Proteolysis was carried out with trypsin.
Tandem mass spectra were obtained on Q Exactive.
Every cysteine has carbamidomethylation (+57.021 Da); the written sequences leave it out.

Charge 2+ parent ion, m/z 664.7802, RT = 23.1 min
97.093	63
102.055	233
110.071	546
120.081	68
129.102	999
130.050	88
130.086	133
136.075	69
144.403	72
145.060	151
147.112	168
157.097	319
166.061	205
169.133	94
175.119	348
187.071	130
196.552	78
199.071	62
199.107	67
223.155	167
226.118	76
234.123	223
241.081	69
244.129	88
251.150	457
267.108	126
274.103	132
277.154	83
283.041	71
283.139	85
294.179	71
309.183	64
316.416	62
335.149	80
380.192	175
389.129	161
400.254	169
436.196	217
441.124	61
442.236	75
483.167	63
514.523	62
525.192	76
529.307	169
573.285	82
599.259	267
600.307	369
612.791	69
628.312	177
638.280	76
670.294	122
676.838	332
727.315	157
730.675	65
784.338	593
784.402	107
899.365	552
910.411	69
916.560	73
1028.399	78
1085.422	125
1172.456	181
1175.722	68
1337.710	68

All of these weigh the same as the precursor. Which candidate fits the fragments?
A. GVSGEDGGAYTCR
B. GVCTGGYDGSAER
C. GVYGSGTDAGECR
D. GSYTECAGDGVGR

Option A: GVSGEDGGAYTCR. Matches among the b and y ions: 13 for A, 3 for B, 4 for C and 2 for D.

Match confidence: 0.99
Ion assignments: 102.055 is E immonium, 129.102 is a2+, 136.075 is Y immonium, 145.060 is int. SG, 157.097 is b2+, 175.119 is y1+, 187.071 is int. GE, 226.118 is b3-H2O+, 244.129 is b3+, 274.103 is int. SGE, 283.139 is b4-H2O+, 335.149 is y2+, 389.129 is int. SGED, 436.196 is y3+, 599.259 is y4+, 670.294 is y5+, 727.315 is y6+, 784.338 is y7+, 899.365 is y8+, 1028.399 is y9+, 1085.422 is y10+, 1172.456 is y11+